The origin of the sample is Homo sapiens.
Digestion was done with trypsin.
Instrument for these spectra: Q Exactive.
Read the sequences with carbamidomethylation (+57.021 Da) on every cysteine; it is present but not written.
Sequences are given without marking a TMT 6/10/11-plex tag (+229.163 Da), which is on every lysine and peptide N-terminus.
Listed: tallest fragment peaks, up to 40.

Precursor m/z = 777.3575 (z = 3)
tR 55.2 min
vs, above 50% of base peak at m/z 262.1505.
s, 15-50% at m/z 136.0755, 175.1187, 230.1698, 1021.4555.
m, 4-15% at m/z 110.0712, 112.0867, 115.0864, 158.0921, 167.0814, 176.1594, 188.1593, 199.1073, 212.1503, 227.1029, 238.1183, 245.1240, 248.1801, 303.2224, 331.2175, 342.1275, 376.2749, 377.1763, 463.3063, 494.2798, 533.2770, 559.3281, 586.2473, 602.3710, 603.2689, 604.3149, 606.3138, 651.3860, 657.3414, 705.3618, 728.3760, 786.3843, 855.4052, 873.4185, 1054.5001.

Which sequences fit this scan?
TYYESVRT[Phospho]PGTYPEDSR 0.98

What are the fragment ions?
175.1187 → y1
262.1505 → y2
377.1763 → y3
603.2689 → y5
1021.4555 → y9
331.2175 → b1
494.2798 → b2
657.3414 → b3
786.3843 → b4
873.4185 → b5
158.0921 → y1-NH3
245.1240 → y2-NH3
586.2473 → y5-NH3
855.4052 → b5-H2O
606.3138 → b8-H3PO4^2
303.2224 → a1
199.1073 → internal PE-CO
227.1029 → internal PE
342.1275 → internal PED
112.0867 → imm. R-NH3
136.0755 → imm. Y
230.1698 → cleaved tag

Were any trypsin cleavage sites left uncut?
Uncut after R7; total 1.